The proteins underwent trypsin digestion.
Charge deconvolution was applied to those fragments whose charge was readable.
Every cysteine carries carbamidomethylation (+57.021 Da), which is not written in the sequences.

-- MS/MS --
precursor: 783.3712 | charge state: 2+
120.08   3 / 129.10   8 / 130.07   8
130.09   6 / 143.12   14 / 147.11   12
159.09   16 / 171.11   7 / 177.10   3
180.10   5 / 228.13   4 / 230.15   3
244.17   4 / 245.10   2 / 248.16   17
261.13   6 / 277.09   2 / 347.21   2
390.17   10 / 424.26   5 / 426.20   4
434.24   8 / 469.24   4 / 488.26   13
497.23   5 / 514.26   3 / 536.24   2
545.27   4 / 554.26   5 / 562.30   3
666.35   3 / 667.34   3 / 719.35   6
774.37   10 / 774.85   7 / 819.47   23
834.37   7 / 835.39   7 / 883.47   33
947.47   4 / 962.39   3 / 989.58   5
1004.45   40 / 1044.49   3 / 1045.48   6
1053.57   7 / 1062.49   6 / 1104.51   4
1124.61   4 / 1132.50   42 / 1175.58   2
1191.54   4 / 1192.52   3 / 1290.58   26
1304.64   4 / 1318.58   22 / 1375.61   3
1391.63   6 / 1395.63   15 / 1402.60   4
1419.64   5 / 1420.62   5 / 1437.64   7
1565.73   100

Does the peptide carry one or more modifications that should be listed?
No modification to report.

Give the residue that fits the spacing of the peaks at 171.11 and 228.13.
They sit 57.02 apart, and that matches glycine (G) (residue mass 57.02).

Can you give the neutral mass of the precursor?
1564.728 Da, from (m/z − 1.00728) × 2.

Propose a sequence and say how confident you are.
#1 GLGFEDRNDQWTK	99%

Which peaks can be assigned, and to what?
1565.73 = precursor; 1132.50 = b10; 1004.45 = b9; 1290.58 = a11; 1318.58 = b11; 248.16 = y2; 159.09 = W immonium; 1395.63 = y11; 143.12 = a2; 147.11 = y1; 774.37 = precursor-H2O(2+); 129.10 = y1-H2O; 434.24 = y3; 774.85 = precursor-NH3(2+); 171.11 = b2; 1062.49 = y8; 130.09 = y1-NH3; 1391.63 = a12; 1045.48 = y8-NH3; 1419.64 = b12; 228.13 = b3; 947.47 = y7; 545.27 = y4-NH3; 1104.51 = a10; 1402.60 = b12-NH3; 1191.54 = y9; 1044.49 = y8-H2O; 230.15 = y2-H2O; 562.30 = y4; 120.08 = F immonium

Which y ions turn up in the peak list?
y1, y2, y3, y4, y7, y8, y9 and y11.

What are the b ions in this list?
b2, b3, b9, b10, b11 and b12.

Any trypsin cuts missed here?
Missed cleavages: 1; C-terminal to R7.